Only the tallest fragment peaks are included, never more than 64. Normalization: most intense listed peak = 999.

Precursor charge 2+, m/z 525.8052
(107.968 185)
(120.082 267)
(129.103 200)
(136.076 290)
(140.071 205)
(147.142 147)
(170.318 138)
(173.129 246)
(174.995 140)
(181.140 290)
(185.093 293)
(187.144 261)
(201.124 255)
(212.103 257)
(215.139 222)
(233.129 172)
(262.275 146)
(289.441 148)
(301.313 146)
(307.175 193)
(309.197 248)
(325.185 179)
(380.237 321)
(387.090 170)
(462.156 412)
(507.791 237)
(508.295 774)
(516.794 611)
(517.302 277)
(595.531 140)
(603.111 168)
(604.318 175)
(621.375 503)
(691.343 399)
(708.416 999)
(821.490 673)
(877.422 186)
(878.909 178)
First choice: QTLSLQAQR[+6.0201]
Estimated probability: 99%
Error: +3.2 ppm; Intensity explained: 54%; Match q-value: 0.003; Protein match: WASH complex subunit 2C (WASHC2C, Q9Y4E1); Protein's organism: Homo sapiens
Labelled peaks:
173.129: internal LS-CO
181.140: y1
187.144: internal TL-CO
201.124: internal LS
212.103: b2-H2O
215.139: internal TL
309.197: y2
325.185: b3-H2O
380.237: y3
508.295: y4
516.794: parent-H2O(2+)
621.375: y5
708.416: y6
821.490: y7

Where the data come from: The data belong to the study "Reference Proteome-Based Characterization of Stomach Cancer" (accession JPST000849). The sample was sourced from Homo sapiens. Conditions of this sample: strain: MKN-74; material: cells; health: stomach cancer; fraction: fraction 7. Digestion enzyme: trypsin. Spectra from Q Exactive, fragmentation method HCD.